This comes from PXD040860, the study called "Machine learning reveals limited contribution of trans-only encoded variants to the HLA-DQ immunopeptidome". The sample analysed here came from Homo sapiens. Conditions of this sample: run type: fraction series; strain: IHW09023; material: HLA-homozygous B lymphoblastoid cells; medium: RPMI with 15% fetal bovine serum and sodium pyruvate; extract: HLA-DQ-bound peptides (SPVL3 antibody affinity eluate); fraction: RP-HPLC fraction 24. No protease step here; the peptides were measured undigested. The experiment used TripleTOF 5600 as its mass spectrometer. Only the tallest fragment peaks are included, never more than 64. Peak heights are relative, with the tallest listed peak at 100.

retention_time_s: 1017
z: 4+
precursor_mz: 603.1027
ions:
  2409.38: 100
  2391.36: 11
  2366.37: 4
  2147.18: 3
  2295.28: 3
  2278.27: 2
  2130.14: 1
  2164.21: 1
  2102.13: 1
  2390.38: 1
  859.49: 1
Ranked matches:
#1 NPGRRQRITMAIRTVREEIL | 0.60
Annotated peaks:
| m/z | ion |
|---|---|
| 859.49 | y7 |
| 2147.18 | b18-H2O |
| 2278.27 | b19 |
| 2295.28 | y19 |
| 2409.38 | precursor |